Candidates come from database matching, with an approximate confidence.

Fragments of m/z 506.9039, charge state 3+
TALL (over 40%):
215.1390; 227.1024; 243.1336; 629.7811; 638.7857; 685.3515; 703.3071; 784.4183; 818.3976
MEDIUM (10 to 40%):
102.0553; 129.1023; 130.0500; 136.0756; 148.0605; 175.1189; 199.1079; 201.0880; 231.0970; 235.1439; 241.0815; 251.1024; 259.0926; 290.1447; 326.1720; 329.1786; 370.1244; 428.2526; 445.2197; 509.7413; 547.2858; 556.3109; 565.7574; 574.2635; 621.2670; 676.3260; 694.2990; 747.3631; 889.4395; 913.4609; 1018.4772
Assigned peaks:
175.12,y1
290.14,y2
547.29,y4
676.33,y5
747.36,y6
818.40,y7
889.44,y8
445.22,y8++
1018.48,y9
509.74,y9++
574.26,y10++
638.79,y11++
703.31,y12++
243.13,b2
565.76,y10-NH3++
629.78,y11-H2O++
694.30,y12-H2O++
215.14,a2
201.09,internal EA
231.10,internal EE-CO
241.08,internal EE-H2O
259.09,internal EE
102.06,immonium E
Call: LEEEEAAAEKEDR [99%]
PTMs: none
Molecular formula: C61H99N17O28
Share of listed intensity explained: 64%
Bond coverage: 11 of 12
Protein's organism: Homo sapiens
Stretches of unproven order: K10-E11

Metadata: The sample material stems from Homo sapiens. Conditions of this sample: material: FFPE prostate tissue; extract: whole cell protein extract; method: super-SILAC spike-in, SAX fractionation, Q Exactive. Peptides were produced with trypsin as the protease. Ions fragmented via HCD.